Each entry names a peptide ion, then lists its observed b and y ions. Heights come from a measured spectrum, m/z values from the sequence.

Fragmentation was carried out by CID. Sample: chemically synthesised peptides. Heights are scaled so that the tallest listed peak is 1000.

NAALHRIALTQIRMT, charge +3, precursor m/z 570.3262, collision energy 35
186.087|66 [b2]
251.106|8 [y2]
254.137|3 [b5++]
257.124|108 [b3]
260.649|4 [y4++]
324.679|15 [y5++]
332.188|60 [b6++]
370.208|30 [b4]
375.202|40 [y6++]
388.730|98 [b7++]
407.207|56 [y3]
424.248|225 [b8++]
431.744|10 [y7++]
467.263|33 [y8++]
480.791|126 [b9++]
507.267|35 [b5]
520.291|138 [y4]
523.805|12 [y9++]
531.314|113 [b10++]
595.344|64 [b11++]
601.856|166 [y10++]
648.350|121 [y5]
651.886|22 [b12++]
663.369|25 [b6]
670.385|771 [y11++]
726.927|476 [y12++]
729.936|42 [b13++]
749.397|165 [y6]
762.446|1000 [y13++]
776.453|52 [b7]
795.456|59 [b14++]
797.964|48 [y14++]
847.490|20 [b8]
862.482|112 [y7]
933.519|64 [y8]
960.574|24 [b9]
1046.603|8 [y9]
1061.621|5 [b10]
1302.764|1 [b12]

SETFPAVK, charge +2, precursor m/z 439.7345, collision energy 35
147.113|36 [y1]
217.082|415 [b2]
246.181|12 [y2]
281.173|4 [y5++]
317.218|7 [y3]
318.130|90 [b3]
331.697|23 [y6++]
396.219|23 [y7++]
414.271|116 [y4]
465.198|21 [b4]
561.340|159 [y5]
562.251|54 [b5]
633.288|15 [b6]
662.387|1000 [y6]
732.356|44 [b7]
791.430|4 [y7]

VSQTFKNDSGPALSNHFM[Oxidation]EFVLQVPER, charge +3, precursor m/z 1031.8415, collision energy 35
304.162|4 [y2]
315.166|13 [b3]
371.216|18 [y6++]
401.214|475 [y3]
403.214|8 [b7++]
416.214|53 [b4]
494.285|14 [y8++]
500.283|340 [y4]
563.282|137 [b5]
581.280|33 [b11++]
616.799|47 [b12++]
628.341|302 [y5]
632.324|16 [y10++]
673.341|89 [b13++]
691.377|56 [b6]
705.858|42 [y11++]
741.425|623 [y6]
774.387|205 [y12++]
805.420|153 [b7]
831.409|152 [y13++]
840.494|305 [y7]
842.408|392 [b16++]
874.925|417 [y14++]
915.942|362 [b17++]
920.447|537 [b8]
931.467|352 [y15++]
987.562|599 [y8]
989.460|306 [b18++]
1007.479|120 [b9]
1015.512|302 [y17++]
1044.023|195 [y18++]
1053.981|102 [b19++]
1064.501|61 [b10]
1087.539|929 [y19++]
1116.605|285 [y9]
1127.515|145 [b20++]
1145.052|436 [y20++]
1161.553|72 [b11]
1177.050|162 [b21++]
1202.073|1000 [y21++]
1232.591|75 [b12]
1233.592|435 [b22++]
1263.640|412 [y10]
1266.121|597 [y22++]
1297.621|348 [b23++]
1339.655|449 [y23++]
1345.675|144 [b13]
1347.155|544 [b24++]
1390.179|110 [y24++]
1395.681|21 [b25++]
1410.709|358 [y11]
1432.707|92 [b14]
1497.724|13 [y26++]
1546.750|128 [b15]
1547.767|223 [y12]
1661.810|61 [y13]
1683.808|25 [b16]
1748.842|110 [y14]
1830.877|3 [b17]
1861.927|9 [y15]
1932.964|9 [y16]

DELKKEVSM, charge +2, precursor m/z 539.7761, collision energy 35
237.090|324 [y2]
245.077|383 [b2]
297.152|2 [y5++]
336.159|25 [y3]
358.161|93 [b3]
361.199|18 [y6++]
372.200|9 [b6++]
417.741|1000 [y7++]
421.735|81 [b7++]
465.201|213 [y4]
465.251|213 [b8++]
482.263|407 [y8++]
486.256|32 [b4]
593.296|309 [y5]
614.351|35 [b5]
721.391|356 [y6]
743.393|90 [b6]
834.475|207 [y7]
842.462|385 [b7]
929.494|79 [b8]
963.518|1 [y8]

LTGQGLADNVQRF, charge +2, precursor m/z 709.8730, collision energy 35
215.139|21 [b2]
272.160|6 [b3]
322.187|242 [y2]
400.219|80 [b4]
425.214|6 [y7++]
450.246|330 [y3]
457.241|43 [b5]
510.267|38 [y9++]
549.314|145 [y4]
570.325|167 [b6]
574.296|82 [y10++]
602.807|554 [y11++]
627.333|712 [b12++]
641.362|64 [b7]
653.331|202 [y12++]
663.357|288 [y5]
756.389|129 [b8]
778.384|536 [y6]
849.421|1000 [y7]
870.432|45 [b9]
962.505|184 [y8]
969.500|148 [b10]
1019.527|567 [y9]
1097.559|129 [b11]
1147.585|26 [y10]
1204.607|122 [y11]
1253.660|2 [b12]
1305.655|8 [y12]

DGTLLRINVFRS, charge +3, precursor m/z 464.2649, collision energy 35
173.056|12 [b2]
205.113|1 [y3++]
254.648|9 [y4++]
262.151|4 [y2]
274.103|84 [b3]
311.669|16 [y5++]
328.690|12 [b6++]
368.211|17 [y6++]
385.232|15 [b7++]
387.187|40 [b4]
409.219|113 [y3]
442.253|23 [b8++]
446.262|323 [y7++]
491.788|51 [b9++]
500.271|21 [b5]
502.804|1000 [y8++]
508.288|57 [y4]
559.346|711 [y9++]
565.322|2 [b10++]
609.870|67 [y10++]
622.331|39 [y5]
638.380|12 [y11++]
643.372|10 [b11++]
656.373|10 [b6]
735.415|19 [y6]
769.457|4 [b7]
883.500|2 [b8]
982.568|1 [b9]

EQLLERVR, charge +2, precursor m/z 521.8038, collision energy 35
175.119|208 [y1]
258.108|99 [b2]
274.187|132 [y2]
280.169|10 [y4++]
336.711|56 [y5++]
371.193|91 [b3]
385.214|34 [b6++]
393.253|111 [y6++]
430.288|390 [y3]
434.748|3 [b7++]
457.283|1000 [y7++]
484.277|36 [b4]
559.331|73 [y4]
613.319|77 [b5]
672.415|87 [y5]
769.420|189 [b6]
785.499|69 [y6]
868.489|219 [b7]
913.558|6 [y7]

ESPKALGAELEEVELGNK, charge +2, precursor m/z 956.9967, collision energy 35
314.135|1 [b3]
318.177|40 [y3]
431.261|137 [y4]
442.230|20 [b4]
513.267|37 [b5]
560.304|105 [y5]
563.293|13 [b11++]
580.296|28 [y10++]
626.351|73 [b6]
644.325|17 [y12++]
659.372|79 [y6]
677.348|5 [b13++]
683.372|20 [b7]
736.386|33 [y14++]
741.870|19 [b14++]
754.409|21 [b8]
788.415|101 [y7]
798.412|13 [b15++]
800.433|68 [y15++]
826.923|18 [b16++]
848.959|1000 [y16++]
883.452|95 [b9]
883.944|95 [b17++]
892.475|226 [y17++]
917.457|113 [y8]
996.536|40 [b10]
1030.542|146 [y9]
1125.579|46 [b11]
1159.584|134 [y10]
1230.621|104 [y11]
1254.621|31 [b12]
1287.643|461 [y12]
1353.690|64 [b13]
1400.727|230 [y13]
1471.764|171 [y14]
1482.732|47 [b14]
1595.816|42 [b15]
1599.859|9 [y15]
1652.838|6 [b16]
1696.912|2 [y16]
1766.881|16 [b17]
1783.944|1 [y17]